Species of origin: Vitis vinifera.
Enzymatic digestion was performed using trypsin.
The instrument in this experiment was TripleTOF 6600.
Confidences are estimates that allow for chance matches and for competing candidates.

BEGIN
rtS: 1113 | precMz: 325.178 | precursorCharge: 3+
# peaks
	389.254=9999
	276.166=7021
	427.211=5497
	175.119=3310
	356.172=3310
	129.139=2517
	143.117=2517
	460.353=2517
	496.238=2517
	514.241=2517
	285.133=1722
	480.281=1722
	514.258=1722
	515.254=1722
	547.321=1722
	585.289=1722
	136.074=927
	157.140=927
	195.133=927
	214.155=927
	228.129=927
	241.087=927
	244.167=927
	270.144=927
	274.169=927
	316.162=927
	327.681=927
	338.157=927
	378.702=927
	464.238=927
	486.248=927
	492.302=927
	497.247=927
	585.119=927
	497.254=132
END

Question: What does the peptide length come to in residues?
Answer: Its length is 9 residues.

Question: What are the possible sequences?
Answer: HFAASAITR
Confidence in the match: 99%
Other contenders: none found

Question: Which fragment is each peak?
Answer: 389.254 (y3); 276.166 (y2); 427.211 (b4); 175.119 (y1); 356.172 (b3); 496.238 (b5-H2O); 514.241 (b5); 285.133 (b2); 547.321 (y5); 585.289 (b6); 195.133 (y3^2+); 274.169 (y5^2+); 338.157 (b3-H2O); 486.248 (a5); 497.247 (b5-H2O iso1)

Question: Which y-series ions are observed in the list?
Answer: y1, y2, y3 and y5.

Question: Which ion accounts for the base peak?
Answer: The peak at m/z 389.254 is assigned to y3, which represents the last 3 residues (ITR), charge 1+.

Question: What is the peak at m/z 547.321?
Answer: The signal at m/z 547.321 corresponds to y5, namely the last 5 residues (SAITR), charge 1+.